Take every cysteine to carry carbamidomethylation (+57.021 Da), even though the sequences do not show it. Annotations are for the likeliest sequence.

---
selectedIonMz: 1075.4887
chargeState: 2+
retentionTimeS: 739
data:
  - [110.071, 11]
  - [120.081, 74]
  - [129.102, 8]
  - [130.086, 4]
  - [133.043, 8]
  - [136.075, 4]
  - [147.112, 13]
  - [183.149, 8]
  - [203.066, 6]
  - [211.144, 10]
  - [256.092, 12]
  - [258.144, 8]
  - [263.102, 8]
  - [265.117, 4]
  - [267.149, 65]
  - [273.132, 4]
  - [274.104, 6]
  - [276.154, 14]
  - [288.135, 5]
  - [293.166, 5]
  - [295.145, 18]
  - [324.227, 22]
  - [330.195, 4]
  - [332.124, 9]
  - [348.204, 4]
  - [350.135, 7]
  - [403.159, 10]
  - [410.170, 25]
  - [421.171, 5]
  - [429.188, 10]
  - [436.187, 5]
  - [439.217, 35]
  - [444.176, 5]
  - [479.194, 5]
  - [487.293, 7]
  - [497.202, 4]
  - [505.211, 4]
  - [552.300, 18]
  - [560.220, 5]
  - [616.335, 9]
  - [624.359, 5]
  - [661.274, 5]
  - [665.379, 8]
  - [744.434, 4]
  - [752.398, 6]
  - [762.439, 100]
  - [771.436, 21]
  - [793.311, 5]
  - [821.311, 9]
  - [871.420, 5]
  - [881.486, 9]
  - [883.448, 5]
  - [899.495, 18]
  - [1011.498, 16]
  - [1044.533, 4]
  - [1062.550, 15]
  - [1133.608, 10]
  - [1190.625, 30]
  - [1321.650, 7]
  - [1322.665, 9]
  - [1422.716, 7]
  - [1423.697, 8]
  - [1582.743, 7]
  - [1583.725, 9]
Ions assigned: 147.112 (y1+ +K), 276.154 (y2+ +E), 439.217 (y3+ +Y), 552.300 (y4+ +L), 665.379 (y5+ +L), 762.439 (y6+ +P), 899.495 (y7+ +H), 1062.550 (y8+ +Y), 1133.608 (y9+ +A), 1190.625 (y10+ +G), 1321.650 (y11+ +M), 1422.716 (y12+ +T), 1582.743 (y13+ +C), 295.145 (b2+ +FF), 410.170 (b3+ +D), 497.202 (b4+ +S), 129.102 (y1-H2O+), 130.086 (y1-NH3+), 258.144 (y2-H2O+), 744.434 (y6-H2O+), 881.486 (y7-H2O+), 1044.533 (y8-H2O+), 479.194 (b4-H2O+), 267.149 (a2+), 183.149 (int PL-CO), 203.066 (int DS), 211.144 (int PL), 256.092 (int DSA-H2O), 263.102 (int FD), 274.104 (int DSA), 324.227 (int PLL), 332.124 (int FDS-H2O), 348.204 (int HPL), 350.135 (int FDS), 421.171 (int FDSA), 429.188 (int GAYH), 487.293 (int PLLY), 616.335 (int PLLYE), 110.071 (immonium H), 120.081 (immonium F), 133.043 (immonium C(cam)), 136.075 (immonium Y), 1322.665 (y11+ M+1)
Best match: FFDSACTMGAYHPLLYEK
Reliability: confident
Next best: none found
Modifications: only the fixed ones
Precursor error: -0.9 ppm
Intensity explained: 82%
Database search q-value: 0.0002
Measured neutral mass: 2148.963 Da

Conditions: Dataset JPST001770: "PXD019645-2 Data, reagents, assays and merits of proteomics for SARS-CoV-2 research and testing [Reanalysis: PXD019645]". Cleavage enzyme: trypsin. MS/MS acquired on Orbitrap Fusion Lumos.